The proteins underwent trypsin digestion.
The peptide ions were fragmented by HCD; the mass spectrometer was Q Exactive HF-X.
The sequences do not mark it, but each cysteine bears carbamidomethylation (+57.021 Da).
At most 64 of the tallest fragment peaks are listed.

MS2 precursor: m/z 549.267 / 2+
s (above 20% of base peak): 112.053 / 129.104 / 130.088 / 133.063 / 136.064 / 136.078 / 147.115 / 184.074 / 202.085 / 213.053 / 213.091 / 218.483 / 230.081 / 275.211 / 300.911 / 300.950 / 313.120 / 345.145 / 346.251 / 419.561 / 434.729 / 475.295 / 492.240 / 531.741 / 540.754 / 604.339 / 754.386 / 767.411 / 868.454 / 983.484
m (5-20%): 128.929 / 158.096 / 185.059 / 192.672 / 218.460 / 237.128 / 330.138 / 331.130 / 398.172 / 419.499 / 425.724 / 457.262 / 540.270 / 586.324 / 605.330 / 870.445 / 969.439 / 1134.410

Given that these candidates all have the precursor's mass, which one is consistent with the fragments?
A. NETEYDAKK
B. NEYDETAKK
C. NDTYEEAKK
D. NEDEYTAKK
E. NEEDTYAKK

C
How many b and y ions match? 6 for A, 5 for B, 11 for C, 5 for D and 5 for E.

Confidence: 0.99
What each peak is: 868.454 = y7; 767.411 = y6; 230.081 = b2; 129.104 = y1-H2O; 540.754 = prec-NH3 2+; 147.115 = y1; 202.085 = a2; 136.078 = imm. Y; 604.339 = y5; 434.729 = y7 2+; 983.484 = y8; 492.240 = y8 2+; 313.120 = b3-H2O; 275.211 = y2; 475.295 = y4; 346.251 = y3; 130.088 = y1-NH3; 213.053 = b2-NH3; 331.130 = b3; 425.724 = y7-H2O 2+; 586.324 = y5-H2O